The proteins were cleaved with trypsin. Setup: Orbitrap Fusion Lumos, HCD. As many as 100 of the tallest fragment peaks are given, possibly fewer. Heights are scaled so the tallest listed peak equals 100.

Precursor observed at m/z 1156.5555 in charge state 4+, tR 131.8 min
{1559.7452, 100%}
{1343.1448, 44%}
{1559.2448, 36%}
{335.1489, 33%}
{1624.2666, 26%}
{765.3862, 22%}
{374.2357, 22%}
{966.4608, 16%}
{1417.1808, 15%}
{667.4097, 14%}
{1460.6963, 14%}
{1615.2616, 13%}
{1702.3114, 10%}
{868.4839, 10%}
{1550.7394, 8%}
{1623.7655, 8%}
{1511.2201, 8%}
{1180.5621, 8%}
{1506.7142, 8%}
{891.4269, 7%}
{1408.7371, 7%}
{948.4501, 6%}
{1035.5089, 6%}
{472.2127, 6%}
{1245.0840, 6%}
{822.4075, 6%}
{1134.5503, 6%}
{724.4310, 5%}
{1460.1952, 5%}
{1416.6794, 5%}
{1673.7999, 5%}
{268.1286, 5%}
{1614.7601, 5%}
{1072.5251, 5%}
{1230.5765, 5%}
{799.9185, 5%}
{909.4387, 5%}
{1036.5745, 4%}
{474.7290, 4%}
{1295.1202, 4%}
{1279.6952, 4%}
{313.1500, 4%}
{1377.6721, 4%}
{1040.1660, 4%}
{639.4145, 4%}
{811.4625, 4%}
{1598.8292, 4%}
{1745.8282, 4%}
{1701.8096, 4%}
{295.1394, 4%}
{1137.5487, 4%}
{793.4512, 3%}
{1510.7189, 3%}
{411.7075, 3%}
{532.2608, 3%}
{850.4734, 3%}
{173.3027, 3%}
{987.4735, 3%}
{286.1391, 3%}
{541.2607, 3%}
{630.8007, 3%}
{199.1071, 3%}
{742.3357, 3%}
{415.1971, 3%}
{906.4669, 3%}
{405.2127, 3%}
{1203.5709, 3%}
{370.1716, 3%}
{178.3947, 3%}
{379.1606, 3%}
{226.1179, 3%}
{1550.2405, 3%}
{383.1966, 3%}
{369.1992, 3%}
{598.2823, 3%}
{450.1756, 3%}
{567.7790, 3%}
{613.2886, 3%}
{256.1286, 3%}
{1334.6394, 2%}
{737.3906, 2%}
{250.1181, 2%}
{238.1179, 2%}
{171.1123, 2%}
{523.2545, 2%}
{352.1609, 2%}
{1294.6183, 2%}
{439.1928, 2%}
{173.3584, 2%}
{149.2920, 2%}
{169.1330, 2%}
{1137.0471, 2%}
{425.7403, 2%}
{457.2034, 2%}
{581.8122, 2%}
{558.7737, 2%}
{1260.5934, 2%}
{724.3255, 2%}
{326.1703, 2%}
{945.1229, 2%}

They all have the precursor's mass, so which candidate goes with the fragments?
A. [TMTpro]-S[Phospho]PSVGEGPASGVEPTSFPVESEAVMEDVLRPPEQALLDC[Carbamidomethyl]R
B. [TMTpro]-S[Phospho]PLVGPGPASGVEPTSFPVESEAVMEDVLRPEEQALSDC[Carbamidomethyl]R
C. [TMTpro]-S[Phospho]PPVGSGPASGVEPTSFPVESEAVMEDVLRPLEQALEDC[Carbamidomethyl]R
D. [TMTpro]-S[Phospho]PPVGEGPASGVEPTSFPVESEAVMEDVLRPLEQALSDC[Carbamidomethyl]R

C, i.e. [TMTpro]-S[Phospho]PPVGSGPASGVEPTSFPVESEAVMEDVLRPLEQALEDC[Carbamidomethyl]R. Matched b and y ions by option: 3 for A, 3 for B, 27 for C and 6 for D.

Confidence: 0.99
Fragment matches: 171.11 internal AV; 199.11 internal PT; 226.12 internal GPA; 238.12 internal PAS-H2O; 256.13 internal PAS; 268.13 internal GVE-H2O; 286.14 internal GVE; 313.15 internal SGPA; 326.17 internal VEP; 335.15 y2; 450.18 y3; 472.21 b1; 541.26 internal PASGVE; 667.41 b4-H3PO4; 724.43 b5-H3PO4; 737.39 a4; 765.39 b4; 799.92 y13++; 811.46 b6-H3PO4; 822.41 b5; 868.48 b7-H3PO4; 891.43 b6-H2O; 909.44 b6; 948.45 b7-H2O; 966.46 b7; 987.47 y16++; 1036.57 b9-H3PO4; 1072.53 y18++; 1134.55 b9; 1137.05 y19++; 1137.55 y19++ isotope; 1180.56 y20++; 1203.57 b10-H2O; 1230.58 y10; 1245.08 y21++; 1260.59 b11-H2O; 1279.70 b12-H3PO4; 1294.62 y22++; 1295.12 y22++ isotope; 1334.64 y23-NH3++; 1343.14 y23++; 1377.67 b12; 1408.74 b13-H3PO4; 1416.68 y24++; 1417.18 y24++ isotope; 1460.20 y25++; 1460.70 y25++ isotope; 1506.71 b13; 1510.72 y26++; 1511.22 y26++ isotope; 1550.24 y27-H2O++; 1550.74 y27-NH3++; 1559.24 y27++; 1559.75 y27++ isotope; 1598.83 y13; 1614.76 y28-H2O++; 1615.26 y28-NH3++; 1623.77 y28++; 1624.27 y28++ isotope; 1701.81 y30++; 1702.31 y30++ isotope; 1745.83 b31++